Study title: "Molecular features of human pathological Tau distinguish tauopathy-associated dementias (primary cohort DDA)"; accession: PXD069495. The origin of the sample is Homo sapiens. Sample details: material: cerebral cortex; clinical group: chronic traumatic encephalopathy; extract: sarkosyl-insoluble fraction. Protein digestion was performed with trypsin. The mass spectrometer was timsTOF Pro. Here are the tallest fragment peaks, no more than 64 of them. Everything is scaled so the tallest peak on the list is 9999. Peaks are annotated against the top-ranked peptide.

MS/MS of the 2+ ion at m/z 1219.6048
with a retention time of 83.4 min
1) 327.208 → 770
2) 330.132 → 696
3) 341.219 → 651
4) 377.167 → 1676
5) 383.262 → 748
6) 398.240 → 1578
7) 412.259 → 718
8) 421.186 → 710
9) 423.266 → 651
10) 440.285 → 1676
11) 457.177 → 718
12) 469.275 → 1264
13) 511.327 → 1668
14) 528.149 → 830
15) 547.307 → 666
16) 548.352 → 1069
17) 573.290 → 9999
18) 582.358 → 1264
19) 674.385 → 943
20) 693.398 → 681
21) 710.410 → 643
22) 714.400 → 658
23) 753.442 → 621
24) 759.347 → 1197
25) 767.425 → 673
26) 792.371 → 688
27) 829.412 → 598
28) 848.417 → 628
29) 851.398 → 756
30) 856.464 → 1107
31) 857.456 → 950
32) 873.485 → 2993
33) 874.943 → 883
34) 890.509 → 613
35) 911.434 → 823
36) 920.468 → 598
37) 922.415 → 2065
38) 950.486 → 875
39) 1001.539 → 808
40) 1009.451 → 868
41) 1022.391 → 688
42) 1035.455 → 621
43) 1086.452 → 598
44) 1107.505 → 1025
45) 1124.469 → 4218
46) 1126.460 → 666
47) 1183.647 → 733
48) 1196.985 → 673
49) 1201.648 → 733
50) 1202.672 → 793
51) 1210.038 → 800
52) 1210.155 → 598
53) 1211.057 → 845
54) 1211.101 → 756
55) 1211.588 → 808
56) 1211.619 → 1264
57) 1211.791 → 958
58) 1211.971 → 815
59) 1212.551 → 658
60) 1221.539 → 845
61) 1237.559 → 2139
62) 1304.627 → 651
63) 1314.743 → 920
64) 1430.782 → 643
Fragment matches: y3 +DDK 377.167, y5 +PV 573.290, y7 +GE 759.347, y8 +Y 922.415, y9 +S 1009.451, y10 +N[+0.9840] 1124.469, y11 +L 1237.559, b3 +INV 327.208, b4 +L 440.285, b5 +A 511.327, b6 +A 582.358, b7 +Q 710.410, b8 +Y 873.485, b9 +Q 1001.539, b11 +SL 1201.648, b12 +L 1314.743, b4-NH3 423.266, b7-NH3 693.398, b8-NH3 856.464, b11-H2O 1183.647, p-NH3++ 1211.101, int. VDD 330.132, int. NVLA 398.240
Likeliest peptide: INVLAAQYQSLLN[+0.9840]SYGEPVDDK
Est. probability: 0.99
Next best: -
PTMs: deamidation on N13 | Molecular formula: C108H168N26O38 | Matched intensity: 56% | Backbone bonds with an ion: 14 of 21 | Protein: Dynamin-1-like protein (DNM1L, O00429) | Position in protein: 308-329 | Organism: Homo sapiens | Observed mass: 2437.195 Da